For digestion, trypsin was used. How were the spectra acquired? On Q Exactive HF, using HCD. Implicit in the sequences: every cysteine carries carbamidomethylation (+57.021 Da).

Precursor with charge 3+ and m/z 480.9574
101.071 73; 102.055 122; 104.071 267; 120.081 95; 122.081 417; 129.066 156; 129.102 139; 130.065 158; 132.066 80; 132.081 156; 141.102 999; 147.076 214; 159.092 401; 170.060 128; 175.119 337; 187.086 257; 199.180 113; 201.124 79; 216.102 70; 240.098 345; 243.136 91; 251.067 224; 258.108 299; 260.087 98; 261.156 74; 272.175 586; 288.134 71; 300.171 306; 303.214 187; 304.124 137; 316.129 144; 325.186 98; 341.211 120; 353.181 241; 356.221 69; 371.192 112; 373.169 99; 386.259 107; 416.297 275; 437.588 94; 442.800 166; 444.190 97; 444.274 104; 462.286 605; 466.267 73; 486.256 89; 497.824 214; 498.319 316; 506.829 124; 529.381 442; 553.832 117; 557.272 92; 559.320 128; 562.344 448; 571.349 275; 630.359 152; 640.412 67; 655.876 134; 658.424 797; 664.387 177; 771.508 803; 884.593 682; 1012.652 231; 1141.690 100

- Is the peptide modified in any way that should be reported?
  No, nothing to report.

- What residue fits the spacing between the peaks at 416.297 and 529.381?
  With a residue mass of 113.084, leucine or isoleucine (L/I) matches the gap of 113.084.

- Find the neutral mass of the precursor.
  That works out to 1439.850 Da: (m/z − 1.00728) × 3.

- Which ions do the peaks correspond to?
  175.119 = y1; 303.214 = y2; 416.297 = y3; 529.381 = y4; 658.424 = y5; 771.508 = y6; 386.259 = y6++; 884.593 = y7; 442.800 = y7++; 1012.652 = y8; 506.829 = y8++; 1141.690 = y9; 571.349 = y9++; 664.387 = y10++; 300.171 = b2; 557.272 = b4; 640.412 = y5-H2O; 497.824 = y8-H2O++; 498.319 = y8-NH3++; 562.344 = y9-H2O++; 655.876 = y10-NH3++; 272.175 = a2; 240.098 = int(EQ-H2O); 243.136 = int(LE); 258.108 = int(EQ); 288.134 = int(WE-CO); 316.129 = int(WE); 353.181 = int(EQL-H2O); 356.221 = int(LLE); 371.192 = int(EQL); 444.190 = int(WEQ); 101.071 = immonium Q; 102.055 = immonium E; 159.092 = immonium W

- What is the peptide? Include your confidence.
  LWEQLLELLKR - 0.99

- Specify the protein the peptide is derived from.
  Spectrin beta chain (pdam_00022327, A0A3M6TEK8, Pocillopora damicornis), residues 542 to 552 (not unique: other genes encoding it, 1).

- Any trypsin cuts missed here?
  Count: 1. Location: after K10.

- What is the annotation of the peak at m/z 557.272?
  The ion at m/z 557.272 is b4, corresponding to the first 4 residues (LWEQ), charge 1+.

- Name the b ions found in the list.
  b2 and b4.